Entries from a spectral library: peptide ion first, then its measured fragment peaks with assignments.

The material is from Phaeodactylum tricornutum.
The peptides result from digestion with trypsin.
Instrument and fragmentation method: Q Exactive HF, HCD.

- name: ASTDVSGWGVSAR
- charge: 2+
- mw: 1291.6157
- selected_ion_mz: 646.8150
Mass | rel_int | ion
101.071 | 58 | 
131.081 | 16 | a2
158.092 | 10 | y1-NH3
159.077 | 49 | b2
175.119 | 45 | y1
176.104 | 21 | 
186.087 | 15 | 
187.107 | 14 | 
217.081 | 12 | 
242.113 | 12 | b3-H2O
262.150 | 12 | 
284.086 | 14 | 
287.135 | 58 | 
302.097 | 14 | 
304.113 | 13 | STD internal
333.187 | 13 | y3
355.159 | 15 | 
357.139 | 12 | b4-H2O
375.150 | 11 | b4
375.235 | 10 | 
489.277 | 34 | y5
630.390 | 13 | 
631.401 | 18 | 
632.321 | 14 | 
675.351 | 17 | y6
715.371 | 29 | 
717.416 | 18 | 
718.431 | 25 | 
732.379 | 35 | y7
779.363 | 15 | 
818.475 | 27 | 
819.408 | 100 | y8
821.426 | 11 | 
828.457 | 17 | 
889.513 | 31 | 
890.511 | 74 | 
892.472 | 10 | 
918.481 | 22 | y9
1003.600 | 36 | 
1033.504 | 16 | y10
Match probability: 99%

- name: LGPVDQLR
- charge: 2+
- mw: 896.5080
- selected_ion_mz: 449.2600
Mass | rel_int | ion
110.071 | 9 | 
120.081 | 23 | 
127.087 | 26 | GP-CO internal
129.102 | 17 | 
130.086 | 7 | 
136.075 | 11 | 
143.118 | 11 | a2
147.113 | 8 | 
155.081 | 19 | GP internal
158.092 | 9 | y1-NH3
169.133 | 55 | PV-CO internal
171.113 | 10 | b2
173.128 | 23 | 
175.119 | 32 | y1
183.149 | 17 | 
185.164 | 22 | 
197.128 | 11 | PV internal
201.123 | 6 | 
211.143 | 10 | 
215.139 | 6 | 
244.092 | 8 | DQ internal
261.155 | 11 | 
271.176 | 7 | y2-NH3
288.203 | 13 | y2
312.154 | 9 | PVD internal
343.197 | 9 | 
362.024 | 6 | 
364.208 | 26 | y6++
376.182 | 10 | 
416.261 | 41 | y3
475.252 | 14 | 
514.257 | 6 | y4-NH3
531.288 | 100 | y4
588.333 | 11 | 
630.356 | 78 | y5
685.385 | 15 | 
694.351 | 6 | 
695.349 | 6 | 
727.408 | 25 | y6
784.430 | 42 | y7
Match probability: 99%

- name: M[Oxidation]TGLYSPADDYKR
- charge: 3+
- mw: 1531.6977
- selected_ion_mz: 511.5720
Mass | rel_int | ion
101.071 | 16 | 
102.055 | 12 | 
117.102 | 26 | 
120.081 | 47 | 
129.066 | 13 | 
129.102 | 60 | 
130.086 | 34 | 
136.076 | 100 | imm. Y
141.102 | 15 | 
143.118 | 19 | 
147.113 | 48 | 
155.081 | 10 | 
157.097 | 17 | 
169.096 | 11 | 
175.119 | 51 | y1
181.097 | 19 | 
191.118 | 14 | 
215.138 | 10 | 
237.123 | 17 | 
249.090 | 17 | b2
258.144 | 15 | 
260.106 | 11 | 
276.155 | 15 | 
289.095 | 15 | 
304.161 | 26 | 
387.186 | 13 | 
423.234 | 12 | 
432.713 | 32 | y7++
466.277 | 23 | y3
476.232 | 12 | y8++
518.283 | 17 | 
522.304 | 13 | 
581.303 | 15 | y4
632.370 | 14 | 
696.331 | 25 | y5
743.397 | 12 | 
767.368 | 24 | y6
864.424 | 32 | y7
920.448 | 11 | 
951.448 | 17 | y8
Match probability: 99%

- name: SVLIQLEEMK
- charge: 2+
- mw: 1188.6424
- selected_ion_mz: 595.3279
Mass | rel_int | ion
102.056 | 17 | imm. E
120.081 | 47 | 
123.081 | 7 | 
129.066 | 15 | 
129.102 | 48 | y1-H2O
130.086 | 34 | y1-NH3
136.076 | 39 | 
142.122 | 18 | 
147.113 | 43 | y1
159.113 | 100 | a2
175.119 | 34 | 
187.108 | 65 | b2
187.145 | 26 | 
196.144 | 33 | 
197.128 | 62 | 
199.180 | 29 | 
201.124 | 9 | 
213.087 | 9 | 
214.155 | 29 | 
215.139 | 9 | 
225.124 | 10 | 
231.098 | 10 | 
242.150 | 11 | 
260.198 | 17 | 
278.153 | 10 | y2
300.192 | 10 | b3
302.175 | 8 | 
389.184 | 7 | y3-H2O
407.197 | 10 | y3
444.316 | 8 | 
536.239 | 8 | y4
649.313 | 10 | 
662.397 | 30 | 
760.350 | 8 | y6-NH3
777.413 | 19 | 
800.391 | 9 | 
848.458 | 26 | 
949.525 | 10 | 
977.510 | 26 | 
1078.544 | 20 | 
Match probability: 99%

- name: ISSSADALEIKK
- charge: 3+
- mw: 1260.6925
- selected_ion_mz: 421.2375
Mass | rel_int | ion
102.055 | 17 | imm. E
127.087 | 10 | 
129.066 | 17 | 
129.102 | 67 | y1-H2O
130.086 | 21 | y1-NH3
131.081 | 12 | 
136.076 | 14 | 
143.118 | 100 | 
147.076 | 28 | 
147.113 | 28 | y1
157.061 | 17 | 
157.133 | 10 | 
159.076 | 14 | 
171.113 | 25 | 
173.129 | 24 | a2
175.072 | 16 | 
175.119 | 21 | 
181.097 | 13 | 
187.071 | 9 | 
199.108 | 13 | 
201.124 | 22 | b2
241.154 | 12 | 
244.094 | 13 | 
246.181 | 14 | 
274.102 | 10 | SAD internal
275.208 | 22 | y2
280.166 | 11 | 
388.293 | 15 | y3
426.272 | 10 | 
429.199 | 10 | DALE internal
444.282 | 55 | 
517.336 | 13 | y4
555.313 | 12 | 
574.328 | 10 | 
630.417 | 11 | y5
672.393 | 31 | 
701.453 | 15 | y6
816.480 | 16 | y7
887.527 | 11 | y8
974.551 | 11 | y9
Match probability: 99%